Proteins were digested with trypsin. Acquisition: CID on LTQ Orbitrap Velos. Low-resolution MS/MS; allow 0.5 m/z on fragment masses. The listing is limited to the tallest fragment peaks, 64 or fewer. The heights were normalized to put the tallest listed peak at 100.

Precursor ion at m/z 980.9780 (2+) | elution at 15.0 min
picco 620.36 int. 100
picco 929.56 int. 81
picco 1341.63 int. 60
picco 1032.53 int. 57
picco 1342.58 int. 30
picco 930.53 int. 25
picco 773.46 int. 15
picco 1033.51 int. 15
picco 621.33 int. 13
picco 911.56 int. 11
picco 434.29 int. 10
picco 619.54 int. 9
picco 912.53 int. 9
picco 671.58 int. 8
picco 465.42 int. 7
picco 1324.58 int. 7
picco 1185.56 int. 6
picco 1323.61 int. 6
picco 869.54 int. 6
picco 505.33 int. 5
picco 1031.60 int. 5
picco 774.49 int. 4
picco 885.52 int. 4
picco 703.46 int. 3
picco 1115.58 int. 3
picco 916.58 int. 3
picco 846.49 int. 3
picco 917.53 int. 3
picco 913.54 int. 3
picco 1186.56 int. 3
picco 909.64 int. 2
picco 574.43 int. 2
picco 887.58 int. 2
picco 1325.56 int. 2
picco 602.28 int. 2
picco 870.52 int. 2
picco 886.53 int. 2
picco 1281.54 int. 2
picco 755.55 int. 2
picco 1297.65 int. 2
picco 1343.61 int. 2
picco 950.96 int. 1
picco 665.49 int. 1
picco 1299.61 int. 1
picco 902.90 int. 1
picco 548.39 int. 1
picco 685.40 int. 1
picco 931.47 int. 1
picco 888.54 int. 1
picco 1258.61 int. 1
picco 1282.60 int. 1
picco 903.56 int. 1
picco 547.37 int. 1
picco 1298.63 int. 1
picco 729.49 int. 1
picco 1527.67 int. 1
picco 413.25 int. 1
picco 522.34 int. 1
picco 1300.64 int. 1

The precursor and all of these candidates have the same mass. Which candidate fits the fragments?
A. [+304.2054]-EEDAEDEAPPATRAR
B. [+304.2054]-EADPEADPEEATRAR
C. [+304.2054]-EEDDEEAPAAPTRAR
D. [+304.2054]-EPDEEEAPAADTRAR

B, namely [+304.2054]-EADPEADPEEATRAR. Matched b and y ion counts: 4 for A, 16 for B, 3 for C and 5 for D.

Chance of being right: 99%
Peak identities: 434.29 [b1], 465.42 [y8^2+], 505.33 [b2], 574.43 [y5], 620.36 [b3], 621.33 [b3 M+1], 671.58 [y12^2+], 703.46 [y6], 846.49 [b5], 911.56 [y8-H2O], 917.53 [b6], 929.56 [y8], 930.53 [y8 M+1], 1032.53 [b7], 1033.51 [b7 M+1], 1115.58 [y10], 1258.61 [b9], 1323.61 [y12-H2O], 1324.58 [y12-NH3], 1325.56 [y12-NH3 M+1], 1341.63 [y12], 1342.58 [y12 M+1]